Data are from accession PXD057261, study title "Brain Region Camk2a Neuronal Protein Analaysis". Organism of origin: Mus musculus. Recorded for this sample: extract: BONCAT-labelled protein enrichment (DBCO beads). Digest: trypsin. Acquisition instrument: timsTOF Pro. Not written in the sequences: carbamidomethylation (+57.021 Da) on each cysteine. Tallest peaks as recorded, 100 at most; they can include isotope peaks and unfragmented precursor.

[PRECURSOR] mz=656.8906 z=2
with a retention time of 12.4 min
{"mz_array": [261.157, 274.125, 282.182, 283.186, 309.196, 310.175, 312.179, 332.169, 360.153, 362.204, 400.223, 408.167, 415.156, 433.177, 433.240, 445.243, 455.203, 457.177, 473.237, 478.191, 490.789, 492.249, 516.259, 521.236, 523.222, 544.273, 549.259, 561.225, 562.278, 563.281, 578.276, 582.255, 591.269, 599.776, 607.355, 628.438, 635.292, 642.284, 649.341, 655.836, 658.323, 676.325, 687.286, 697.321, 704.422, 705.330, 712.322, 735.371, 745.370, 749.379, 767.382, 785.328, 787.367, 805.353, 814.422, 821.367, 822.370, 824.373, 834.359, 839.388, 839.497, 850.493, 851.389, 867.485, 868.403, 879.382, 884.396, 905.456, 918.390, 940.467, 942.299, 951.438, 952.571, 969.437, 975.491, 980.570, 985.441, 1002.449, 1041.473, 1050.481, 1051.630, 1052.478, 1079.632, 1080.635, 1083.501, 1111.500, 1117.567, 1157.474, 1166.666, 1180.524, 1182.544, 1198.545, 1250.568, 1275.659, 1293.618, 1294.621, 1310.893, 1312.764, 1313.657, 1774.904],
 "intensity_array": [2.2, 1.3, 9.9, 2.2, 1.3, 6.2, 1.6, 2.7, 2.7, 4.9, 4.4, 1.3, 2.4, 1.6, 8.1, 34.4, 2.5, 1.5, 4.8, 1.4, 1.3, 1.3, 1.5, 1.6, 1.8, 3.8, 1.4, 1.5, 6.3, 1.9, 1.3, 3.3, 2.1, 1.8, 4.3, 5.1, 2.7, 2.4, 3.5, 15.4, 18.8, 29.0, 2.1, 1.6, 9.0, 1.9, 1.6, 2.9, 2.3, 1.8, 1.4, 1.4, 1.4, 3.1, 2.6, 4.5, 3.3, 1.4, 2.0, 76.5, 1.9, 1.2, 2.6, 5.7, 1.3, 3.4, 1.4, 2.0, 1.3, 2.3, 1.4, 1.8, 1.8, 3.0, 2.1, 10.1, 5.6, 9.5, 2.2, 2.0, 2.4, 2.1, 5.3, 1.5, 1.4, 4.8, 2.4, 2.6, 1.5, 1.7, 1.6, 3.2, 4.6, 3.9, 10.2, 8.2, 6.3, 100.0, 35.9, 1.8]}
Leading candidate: RHPITVYLVSK
P(correct): 0.90
Theoretical neutral mass: 1311.7663 Da
Precursor mass error: +0.3 ppm
Explained intensity: 6%
Ions assigned: 490.789 is b8^2+, 704.422 is b6, 867.485 is b7, 952.571 is a8, 980.570 is b8, 1079.632 is b9, 1080.635 is b9 M+1, 1166.666 is b10